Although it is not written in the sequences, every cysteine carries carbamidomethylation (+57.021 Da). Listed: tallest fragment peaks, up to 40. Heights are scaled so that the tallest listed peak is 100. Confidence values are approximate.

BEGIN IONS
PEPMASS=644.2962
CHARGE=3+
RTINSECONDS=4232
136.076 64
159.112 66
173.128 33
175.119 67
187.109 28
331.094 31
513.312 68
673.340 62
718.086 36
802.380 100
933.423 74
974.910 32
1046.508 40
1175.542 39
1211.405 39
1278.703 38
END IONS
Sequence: SVYSSTMELMECPQIR
Match probability: 0.99
Mods: only the fixed ones; Elemental formula: C80H131N21O28S3; Theoretical neutral mass: 1929.8635 Da; Bonds covered: 8 of 15; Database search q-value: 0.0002; Protein: ATP citrate synthase (ASPBRDRAFT_113236, A0A1L9V0Q9); Position in protein: 122-137; Species: Aspergillus brasiliensis
Identified fragments: 136.08 (immonium Y), 159.11 (a2), 175.12 (y1), 187.11 (b2), 513.31 (y4), 673.34 (y5), 802.38 (y6), 933.42 (y7), 1046.51 (y8), 1175.54 (y9)

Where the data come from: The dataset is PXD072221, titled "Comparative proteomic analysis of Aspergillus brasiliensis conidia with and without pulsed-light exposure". The origin of the sample is Aspergillus brasiliensis CBS 101740. The protein sample was treated with trypsin for digestion. For these measurements the instrument was Q Exactive HF.